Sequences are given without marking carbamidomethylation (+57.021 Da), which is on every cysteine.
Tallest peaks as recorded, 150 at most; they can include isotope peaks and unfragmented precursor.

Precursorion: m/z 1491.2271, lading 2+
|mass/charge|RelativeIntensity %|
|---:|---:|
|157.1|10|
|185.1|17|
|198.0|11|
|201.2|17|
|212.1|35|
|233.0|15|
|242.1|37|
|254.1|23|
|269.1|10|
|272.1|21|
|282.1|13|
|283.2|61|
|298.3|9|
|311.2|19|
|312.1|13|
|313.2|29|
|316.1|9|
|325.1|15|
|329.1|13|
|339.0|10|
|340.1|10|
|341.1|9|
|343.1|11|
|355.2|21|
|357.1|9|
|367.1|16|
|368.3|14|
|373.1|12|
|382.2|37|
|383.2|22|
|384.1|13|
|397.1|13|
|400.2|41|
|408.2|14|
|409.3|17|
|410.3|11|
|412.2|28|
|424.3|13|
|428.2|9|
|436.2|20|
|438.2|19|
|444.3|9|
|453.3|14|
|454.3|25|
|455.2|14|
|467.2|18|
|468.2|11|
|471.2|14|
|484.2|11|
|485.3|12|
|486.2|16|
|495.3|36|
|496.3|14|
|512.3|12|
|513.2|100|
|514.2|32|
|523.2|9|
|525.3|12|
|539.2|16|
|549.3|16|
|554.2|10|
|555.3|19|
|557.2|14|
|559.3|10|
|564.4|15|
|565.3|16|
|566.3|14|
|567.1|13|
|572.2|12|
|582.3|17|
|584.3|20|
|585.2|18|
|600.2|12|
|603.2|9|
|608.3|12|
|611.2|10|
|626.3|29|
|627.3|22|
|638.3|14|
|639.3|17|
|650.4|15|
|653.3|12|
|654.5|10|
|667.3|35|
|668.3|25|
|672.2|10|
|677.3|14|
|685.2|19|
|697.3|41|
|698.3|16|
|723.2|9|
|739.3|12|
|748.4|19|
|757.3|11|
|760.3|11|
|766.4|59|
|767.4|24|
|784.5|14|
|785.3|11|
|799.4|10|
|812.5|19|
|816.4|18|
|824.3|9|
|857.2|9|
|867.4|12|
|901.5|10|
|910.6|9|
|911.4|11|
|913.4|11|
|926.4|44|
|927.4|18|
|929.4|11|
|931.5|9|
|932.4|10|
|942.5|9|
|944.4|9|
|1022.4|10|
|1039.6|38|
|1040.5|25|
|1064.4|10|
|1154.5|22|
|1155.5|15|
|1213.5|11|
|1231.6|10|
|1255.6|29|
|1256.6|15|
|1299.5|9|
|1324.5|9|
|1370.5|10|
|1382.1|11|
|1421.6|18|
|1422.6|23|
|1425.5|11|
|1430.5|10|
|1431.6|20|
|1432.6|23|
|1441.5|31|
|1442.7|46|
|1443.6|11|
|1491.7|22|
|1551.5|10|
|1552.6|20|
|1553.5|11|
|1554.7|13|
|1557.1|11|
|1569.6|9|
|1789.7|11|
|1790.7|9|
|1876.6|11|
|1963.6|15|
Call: ALQSLATVFSSSGYQGETDLNDAITEAGK[+8.0142] (confidence 0.95)
Mods: a heavy SILAC label on K29; Share of listed intensity explained: 38%; Backbone bonds with an ion: 21 of 28; Protein: Sorting nexin-9 (SNX9, Q9Y5X1); Taxon: Homo sapiens; Stretches of unproven order: A1-L2, L5-A6, G13-Y14, G16-E17, G28-K29
Peaks accounted for: 513.2 y5; 283.2 y3; 766.4 b8-H2O; 926.4 y9; 697.3 y7; 400.2 b4; 1039.6 y10; 382.2 b4-H2O; 495.3 b5-H2O; 667.3 b7-H2O; 212.1 y2; 514.2 y5 iso1; 1441.5 y14; 626.3 y6; 1255.6 y12; 313.2 b3; 412.2 y4; 1040.5 y10 iso1; 1154.5 y11; 584.3 b6; 812.5 y8; 685.2 b7; 927.4 y9 iso1; 185.1 b2; 698.3 y7 iso1; 1155.5 y11 iso1; 1256.6 y12 iso1; 784.5 b8; 485.3 a5; 608.3 y6-H2O; 913.4 b9-H2O; 1789.7 y17; 1231.6 b13-H2O; 157.1 a2; 1569.6 y15; 931.5 b9; 1790.7 y17 iso1

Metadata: The sample material stems from Homo sapiens. MS instrument: Orbitrap Fusion. MS2 resolution: low (0.5 m/z tolerance).